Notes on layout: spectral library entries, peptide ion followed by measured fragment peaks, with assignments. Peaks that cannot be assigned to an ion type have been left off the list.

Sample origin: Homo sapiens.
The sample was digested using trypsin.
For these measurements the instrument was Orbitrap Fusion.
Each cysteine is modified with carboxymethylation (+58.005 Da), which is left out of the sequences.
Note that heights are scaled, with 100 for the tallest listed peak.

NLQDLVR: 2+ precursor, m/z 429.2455
```
158.092: 4 <y1-NH3>
175.119: 38 <y1>
185.165: 2 <internal LV-CO>
200.139: 88 <a2>
201.124: 3 <internal DL-CO>
211.107: 5 <b2-NH3>
213.160: 3 <internal LV>
228.134: 10 <b2>
229.119: 4 <internal DL>
242.151: 2 <internal LQ>
244.093: 6 <internal QD>
257.161: 8 <y2-NH3>
274.188: 12 <y2>
306.678: 7 <y5-H2O++>
307.172: 4 <y5-NH3++>
328.191: 1 <internal DLV>
339.167: 5 <b3-NH3>
356.194: 2 <b3>
357.179: 8 <internal LQD>
370.246: 3 <y3-NH3>
387.273: 48 <y3>
485.274: 5 <y4-NH3>
502.301: 48 <y4>
612.350: 12 <y5-H2O>
613.336: 35 <y5-NH3>
630.360: 100 <y5>
743.444: 6 <y6>
```
Estimated probability: 99%